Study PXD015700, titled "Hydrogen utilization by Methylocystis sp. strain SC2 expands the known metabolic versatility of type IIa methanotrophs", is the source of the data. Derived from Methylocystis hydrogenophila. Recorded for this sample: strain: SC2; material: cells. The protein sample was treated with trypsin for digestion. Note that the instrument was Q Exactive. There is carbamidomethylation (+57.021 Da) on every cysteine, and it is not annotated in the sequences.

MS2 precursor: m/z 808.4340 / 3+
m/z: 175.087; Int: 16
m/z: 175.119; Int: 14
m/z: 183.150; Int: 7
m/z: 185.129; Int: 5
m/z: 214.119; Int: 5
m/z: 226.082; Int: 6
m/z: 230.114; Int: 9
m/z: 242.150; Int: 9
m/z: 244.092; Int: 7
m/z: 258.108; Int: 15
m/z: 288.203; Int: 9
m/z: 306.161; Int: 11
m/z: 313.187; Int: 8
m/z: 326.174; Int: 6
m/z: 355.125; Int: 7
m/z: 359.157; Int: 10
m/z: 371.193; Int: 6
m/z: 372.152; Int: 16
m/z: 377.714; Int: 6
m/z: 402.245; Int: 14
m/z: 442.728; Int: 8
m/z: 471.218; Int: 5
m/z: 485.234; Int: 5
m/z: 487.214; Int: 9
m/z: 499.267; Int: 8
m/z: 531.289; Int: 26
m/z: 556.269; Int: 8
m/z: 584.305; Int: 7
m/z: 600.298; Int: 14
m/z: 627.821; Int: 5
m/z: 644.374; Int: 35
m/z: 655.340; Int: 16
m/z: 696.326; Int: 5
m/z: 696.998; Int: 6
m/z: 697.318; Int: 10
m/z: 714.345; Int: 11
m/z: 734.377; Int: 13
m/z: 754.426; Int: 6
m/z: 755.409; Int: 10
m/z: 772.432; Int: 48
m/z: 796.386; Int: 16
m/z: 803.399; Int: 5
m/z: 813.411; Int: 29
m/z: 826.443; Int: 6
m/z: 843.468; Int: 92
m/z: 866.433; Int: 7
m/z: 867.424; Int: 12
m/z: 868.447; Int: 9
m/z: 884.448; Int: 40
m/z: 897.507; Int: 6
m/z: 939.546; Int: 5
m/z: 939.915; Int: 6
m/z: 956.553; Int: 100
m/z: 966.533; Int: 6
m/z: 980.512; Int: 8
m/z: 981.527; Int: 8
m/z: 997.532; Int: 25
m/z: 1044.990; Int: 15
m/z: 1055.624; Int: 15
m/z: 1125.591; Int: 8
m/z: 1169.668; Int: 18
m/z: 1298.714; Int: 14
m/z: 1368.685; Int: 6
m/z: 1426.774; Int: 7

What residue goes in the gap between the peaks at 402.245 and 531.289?
The spacing comes out at 129.044. That corresponds to glutamate (E), residue mass 129.043.

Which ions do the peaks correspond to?
175.12: y(1); 185.13: int AI; 214.12: int NV; 226.08: int EN-H2O; 230.11: b(3); 242.15: int QL; 244.09: int EN; 258.11: int EQ; 288.20: y(2); 313.19: int AIQ; 359.16: b(4); 371.19: int EQL; 372.15: int QEN; 377.71: y(6)-H2O++; 402.25: y(3); 471.22: int QENV; 485.23: int EQLN; 487.21: b(5); 531.29: y(4); 600.30: b(6); 644.37: y(5); 696.33: b(7)-H2O; 697.32: b(7)-NH3; 714.35: b(7); 754.43: y(6)-H2O; 755.41: y(6)-NH3; 772.43: y(6); 796.39: b(8)-NH3; 813.41: b(8); 826.44: y(7)-NH3; 843.47: y(7); 866.43: b(9)-H2O; 867.42: b(9)-NH3; 884.45: b(9); 956.55: y(8); 980.51: b(10)-NH3; 997.53: b(10); 1055.62: y(9); 1125.59: b(11); 1169.67: y(10); 1298.71: y(11); 1368.69: b(13); 1426.77: y(12)

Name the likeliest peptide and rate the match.
TGAEQLNVAIQENVLAQLENLR
Certainty: 99%

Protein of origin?
Carbonic anhydrase (F7D13_03315, A0ABX6EET7, Methylocystis rosea), residues 141 to 162.

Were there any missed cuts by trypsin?
No, none.

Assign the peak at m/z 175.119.
m/z 175.119: y(1), the last residue (R), charge 1+.